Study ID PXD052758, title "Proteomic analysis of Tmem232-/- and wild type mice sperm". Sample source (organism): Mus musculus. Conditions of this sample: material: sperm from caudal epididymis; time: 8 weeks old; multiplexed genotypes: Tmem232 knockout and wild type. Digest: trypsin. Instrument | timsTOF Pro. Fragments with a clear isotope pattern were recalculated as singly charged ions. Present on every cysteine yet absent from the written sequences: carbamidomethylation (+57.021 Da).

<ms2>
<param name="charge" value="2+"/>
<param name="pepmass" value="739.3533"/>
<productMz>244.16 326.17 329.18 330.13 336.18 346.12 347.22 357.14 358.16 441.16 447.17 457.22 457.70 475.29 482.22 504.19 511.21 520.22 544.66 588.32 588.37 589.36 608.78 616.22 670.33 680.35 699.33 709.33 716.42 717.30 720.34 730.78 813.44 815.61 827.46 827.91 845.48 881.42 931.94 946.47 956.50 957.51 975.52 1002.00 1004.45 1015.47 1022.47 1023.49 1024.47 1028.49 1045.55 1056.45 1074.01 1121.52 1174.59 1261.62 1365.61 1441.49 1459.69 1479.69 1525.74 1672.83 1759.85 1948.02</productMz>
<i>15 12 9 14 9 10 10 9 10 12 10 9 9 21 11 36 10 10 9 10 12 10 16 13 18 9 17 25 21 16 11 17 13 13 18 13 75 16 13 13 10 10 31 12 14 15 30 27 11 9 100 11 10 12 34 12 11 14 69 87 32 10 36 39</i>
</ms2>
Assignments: y3 +SLK at 347.22, y4 +Q at 475.29, y5 +L at 588.37, y6 +Q at 716.42, y7 +E at 845.48, y9 +AE at 1045.55, y10 +E at 1174.59, b5 at 504.19, y7-H2O at 827.46, y8-H2O at 956.50, y8-NH3 at 957.51, internal EEA at 330.13, internal SEE at 346.12
Possible sequences: {"SSEEAEEQLQSLK": "99%"}
Calculated monoisotopic mass: 1476.6944 Da; Error: -1.6 ppm; Backbone bonds with an ion: 8 of 12; Organism: Mus musculus; Neutral mass: 1476.692 Da; Order taken from the database: S1-E3, S11-K13